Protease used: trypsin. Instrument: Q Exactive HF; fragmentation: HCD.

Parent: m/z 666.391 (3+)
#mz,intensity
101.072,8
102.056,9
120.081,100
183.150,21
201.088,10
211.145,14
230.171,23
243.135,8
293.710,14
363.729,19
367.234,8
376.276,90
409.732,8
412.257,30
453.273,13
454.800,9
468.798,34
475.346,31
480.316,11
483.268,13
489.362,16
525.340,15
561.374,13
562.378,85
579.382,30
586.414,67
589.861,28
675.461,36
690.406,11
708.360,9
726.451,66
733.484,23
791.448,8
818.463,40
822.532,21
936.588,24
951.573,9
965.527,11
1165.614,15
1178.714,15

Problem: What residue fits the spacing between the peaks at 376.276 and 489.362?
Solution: The gap equals 113.086 and corresponds to leucine or isoleucine (L/I), which has a residue mass of 113.084.

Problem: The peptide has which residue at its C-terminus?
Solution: K, that is, lysine.

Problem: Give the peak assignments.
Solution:
376.28 y1
489.36 y2
586.41 y3
293.71 y3++
733.48 y4
690.41 b4
818.46 b5
965.53 b6
1165.61 b8
101.07 imm. Q
102.06 imm. E
120.08 imm. F
230.17 whole tag

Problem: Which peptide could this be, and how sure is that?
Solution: [TMT6plex]-ALFEQFAEVFPLK[TMT6plex] - 99%